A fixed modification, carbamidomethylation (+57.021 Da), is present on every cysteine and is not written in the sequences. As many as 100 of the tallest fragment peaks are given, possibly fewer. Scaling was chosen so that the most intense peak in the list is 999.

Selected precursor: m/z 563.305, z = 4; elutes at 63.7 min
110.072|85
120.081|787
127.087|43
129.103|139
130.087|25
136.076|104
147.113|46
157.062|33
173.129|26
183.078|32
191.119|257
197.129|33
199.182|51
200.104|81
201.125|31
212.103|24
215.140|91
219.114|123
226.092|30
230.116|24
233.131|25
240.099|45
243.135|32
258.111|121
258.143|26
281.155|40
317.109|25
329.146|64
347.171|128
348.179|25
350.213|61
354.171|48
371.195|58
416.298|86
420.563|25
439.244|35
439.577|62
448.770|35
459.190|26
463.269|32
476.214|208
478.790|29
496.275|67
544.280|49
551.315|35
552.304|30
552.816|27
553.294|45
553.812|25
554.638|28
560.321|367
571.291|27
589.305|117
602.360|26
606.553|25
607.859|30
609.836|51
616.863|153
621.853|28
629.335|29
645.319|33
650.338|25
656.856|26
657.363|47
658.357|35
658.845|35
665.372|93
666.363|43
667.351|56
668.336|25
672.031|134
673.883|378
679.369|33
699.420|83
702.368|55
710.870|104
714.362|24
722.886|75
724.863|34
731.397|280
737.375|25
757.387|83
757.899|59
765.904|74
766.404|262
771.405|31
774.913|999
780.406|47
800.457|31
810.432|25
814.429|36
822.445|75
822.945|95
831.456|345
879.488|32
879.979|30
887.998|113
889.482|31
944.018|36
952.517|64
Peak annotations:
120.081,immonium F
129.103,y1-H2O
130.087,y1-NH3
136.076,immonium Y
147.113,y1
173.129,LS-CO internal
191.119,a2
200.104,AQ internal
201.125,LS internal
215.140,EI-CO internal
219.114,b2
230.116,QE-CO internal
240.099,QE-H2O internal
243.135,EI internal
258.111,QE internal
317.109,SDN internal
329.146,AQE internal
347.171,b3
350.213,y6++
371.195,QEI internal
416.298,y3
459.190,b4-NH3
476.214,b4
478.790,y8++
551.315,y9-H2O++
554.638,y14+++
560.321,y9++
571.291,b5-H2O
589.305,b5
602.360,y5
607.859,y10-H2O++
616.863,y10++
665.372,y11-NH3++
673.883,y11++
699.420,y6
722.886,y12-NH3++
731.397,y12++
765.904,y13-H2O++
766.404,y13-NH3++
771.405,b7-H2O
774.913,y13++
800.457,y7
822.445,y14-H2O++
822.945,y14-NH3++
831.456,y14++
879.488,y15-NH3++
887.998,y15++
944.018,y16-NH3++
952.517,y16++
Putative peptide: FAQEILSDNLYRTPADRLK - confident
Mods: none
Molecular formula: C100H160N28O31
Calculated monoisotopic mass: 2249.1804 Da
Share of listed intensity explained: 75%
Backbone bonds with an ion: 15 of 18
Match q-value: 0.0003
Residues the ladder does not order: F1-A2, A15-D16, R17-L18

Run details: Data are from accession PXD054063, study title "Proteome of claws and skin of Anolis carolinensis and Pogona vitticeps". The study's record names Anolis carolinensis and Pogona vitticeps. Sample conditions: material: back skin. Proteins were cut into peptides with trypsin. Note that the data were acquired on Orbitrap Exploris 480 with HCD fragmentation.